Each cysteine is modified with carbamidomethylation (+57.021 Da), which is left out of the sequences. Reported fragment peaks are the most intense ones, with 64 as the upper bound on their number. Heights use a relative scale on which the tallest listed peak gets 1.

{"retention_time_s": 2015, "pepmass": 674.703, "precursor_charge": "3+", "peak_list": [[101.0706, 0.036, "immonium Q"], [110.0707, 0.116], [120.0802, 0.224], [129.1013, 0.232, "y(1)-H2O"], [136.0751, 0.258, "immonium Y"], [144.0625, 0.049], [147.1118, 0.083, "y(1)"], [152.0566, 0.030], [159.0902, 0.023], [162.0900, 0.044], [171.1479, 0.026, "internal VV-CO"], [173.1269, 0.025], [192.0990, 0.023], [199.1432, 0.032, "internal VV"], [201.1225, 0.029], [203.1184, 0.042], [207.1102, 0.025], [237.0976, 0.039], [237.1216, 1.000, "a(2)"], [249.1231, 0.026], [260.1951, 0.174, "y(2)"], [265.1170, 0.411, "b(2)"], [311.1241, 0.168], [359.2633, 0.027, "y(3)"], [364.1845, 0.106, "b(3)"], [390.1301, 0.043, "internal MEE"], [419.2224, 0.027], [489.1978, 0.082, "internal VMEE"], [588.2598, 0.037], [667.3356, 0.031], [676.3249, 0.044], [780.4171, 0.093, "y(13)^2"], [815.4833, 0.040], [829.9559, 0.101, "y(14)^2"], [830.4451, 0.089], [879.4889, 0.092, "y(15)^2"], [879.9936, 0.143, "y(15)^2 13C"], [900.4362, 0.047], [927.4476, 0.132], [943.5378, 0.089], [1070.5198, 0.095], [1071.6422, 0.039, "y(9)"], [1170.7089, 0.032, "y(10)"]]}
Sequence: TYVVMEEVKQTNQLVIK
Reliability: 99%
Modified residues: none
Molecular formula: C90H152N22O28S
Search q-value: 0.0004
From protein: Leucine-responsive regulatory protein (VC_1904, Q9KQU4)
Location: 146-162
Taxon: Vibrio cholerae
Measured neutral mass: 2021.087 Da

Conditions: The biological source of the sample is Vibrio cholerae O1 biovar El Tor str. N16961. Co-immunoprecipitation proteomics to identify proteins binding the small protein VcdP in Vibrio cholerae. Wild-type cells carrying an empty vector control or a SPA-tagged VcdP over-expression plasmid were pulled down with anti-FLAG antibody, in three replicates each. The sample: material: cell lysate immunoprecipitate; genotype: wild type with empty vector control; treatment: anti-FLAG pull-down; medium: LB; time: mid-log phase. Enzyme used for proteolysis: trypsin. Recorded with HCD fragmentation (instrument: Q Exactive Plus).